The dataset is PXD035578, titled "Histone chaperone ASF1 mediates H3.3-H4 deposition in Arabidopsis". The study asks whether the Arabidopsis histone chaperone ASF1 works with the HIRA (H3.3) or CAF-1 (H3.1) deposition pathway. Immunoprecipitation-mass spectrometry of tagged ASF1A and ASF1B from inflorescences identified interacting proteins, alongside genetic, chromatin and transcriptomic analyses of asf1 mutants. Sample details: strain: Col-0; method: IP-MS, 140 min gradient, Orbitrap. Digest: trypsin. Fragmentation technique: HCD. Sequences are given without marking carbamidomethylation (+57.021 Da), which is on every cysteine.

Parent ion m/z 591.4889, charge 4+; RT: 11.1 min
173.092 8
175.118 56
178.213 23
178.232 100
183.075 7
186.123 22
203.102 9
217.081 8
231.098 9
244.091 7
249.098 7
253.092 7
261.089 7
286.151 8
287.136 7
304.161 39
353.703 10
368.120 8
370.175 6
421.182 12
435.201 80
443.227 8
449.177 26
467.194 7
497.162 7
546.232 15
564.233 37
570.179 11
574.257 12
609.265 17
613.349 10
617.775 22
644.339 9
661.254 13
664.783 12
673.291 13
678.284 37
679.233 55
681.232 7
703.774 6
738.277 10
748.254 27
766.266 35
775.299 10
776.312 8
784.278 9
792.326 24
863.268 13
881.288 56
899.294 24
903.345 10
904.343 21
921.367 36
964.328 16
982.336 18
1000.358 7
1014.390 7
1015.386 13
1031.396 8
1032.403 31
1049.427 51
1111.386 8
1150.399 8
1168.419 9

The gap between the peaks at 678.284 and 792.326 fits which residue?
The separation is 114.042, consistent with asparagine (N) at residue mass 114.043.

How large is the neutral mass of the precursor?
2361.926 Da. Working: subtract the proton mass 1.00728 from the m/z, then multiply by 4.

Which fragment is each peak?
y1 (175.118) | y2 (304.161) | y3 (435.201) | y5 (678.284) | y6 (792.326) | y7 (921.367) | y8 (1049.427) | y10^2 (617.775) | b4 (467.194) | b7 (784.278) | b8 (899.294) | b9 (1000.358) | y2-H2O (286.151) | y2-NH3 (287.136) | y4-H2O (546.232) | y5-NH3 (661.254) | y6-NH3 (775.299) | y7-NH3 (904.343) | y8-NH3 (1032.403) | y10-NH3^2 (609.265) | y11-H2O^2 (673.291) | b2-H2O (183.075) | b4-H2O (449.177) | b6-H2O (679.233) | b7-H2O (766.266) | b8-H2O (881.288) | b9-H2O (982.336) | b10-H2O (1111.386) | a2 (173.092) | GK internal (186.123) | TE-CO internal (203.102) | DT internal (217.081) | TE internal (231.098) | EN internal (244.091) | HD internal (253.092) | EM internal (261.089) | HDD internal (368.120) | EHDD internal (497.162)

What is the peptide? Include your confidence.
EAEHDDSDTEGKQENNEMER
Estimated confidence: 99%